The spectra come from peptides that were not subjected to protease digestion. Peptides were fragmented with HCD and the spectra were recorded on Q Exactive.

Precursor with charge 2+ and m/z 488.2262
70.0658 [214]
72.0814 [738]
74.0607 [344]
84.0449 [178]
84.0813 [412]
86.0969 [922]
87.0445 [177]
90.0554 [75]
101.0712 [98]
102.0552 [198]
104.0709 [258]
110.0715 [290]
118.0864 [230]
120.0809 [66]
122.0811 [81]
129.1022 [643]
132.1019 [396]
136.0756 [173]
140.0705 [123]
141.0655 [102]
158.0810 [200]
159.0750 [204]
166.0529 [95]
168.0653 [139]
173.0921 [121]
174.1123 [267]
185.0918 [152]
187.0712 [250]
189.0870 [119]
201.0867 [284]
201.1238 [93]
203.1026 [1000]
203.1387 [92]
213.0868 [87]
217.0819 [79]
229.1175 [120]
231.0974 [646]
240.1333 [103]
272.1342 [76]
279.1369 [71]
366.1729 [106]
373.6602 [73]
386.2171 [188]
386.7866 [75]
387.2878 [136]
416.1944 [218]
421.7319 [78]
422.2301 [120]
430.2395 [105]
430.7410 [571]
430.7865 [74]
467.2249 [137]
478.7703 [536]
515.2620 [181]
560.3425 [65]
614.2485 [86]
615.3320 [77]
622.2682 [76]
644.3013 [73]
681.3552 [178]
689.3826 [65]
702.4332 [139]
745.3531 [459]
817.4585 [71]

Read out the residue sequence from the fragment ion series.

Precursor record: m/z 488.2262 | charge 2+ | neutral mass 974.438 Da.

The y series goes from the C-terminus, and its starting value is water plus a proton (19.018):
y1 132.1019: +113.0841 = L/I
y2 279.1369: +147.0350 = M(+15.99)
y3 416.1944: +137.0575 = H
y4 515.2620: +99.0676 = V
y5 644.3013: +129.0393 = E
y6 745.3531: +101.0518 = T
Step from the last y ion to MH+: 230.09 = perhaps E + T, or M + V (order unknown)

Putting the steps together: [230.09 Da]TEVHM[Oxidation]L. This is not a full sequence. I and L are not distinguished.

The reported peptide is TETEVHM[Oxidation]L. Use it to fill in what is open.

- TE: calculated 230.090, observed 230.09
Whole peptide: calculated 974.438 Da, measured 974.438.

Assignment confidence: 99%
Fragment ions: 132.1019 y1, 279.1369 y2, 416.1944 y3, 515.2620 y4, 644.3013 y5, 745.3531 y6, 231.0974 b2, 681.3552 y6-CH4SO, 213.0868 b2-H2O, 74.0607 a1, 203.1026 a2, 467.2249 internal-TEVH, 72.0814 Imm-V, 84.0449 Imm-E-H2O, 86.0969 Imm-L/I, 102.0552 Imm-E, 110.0715 Imm-H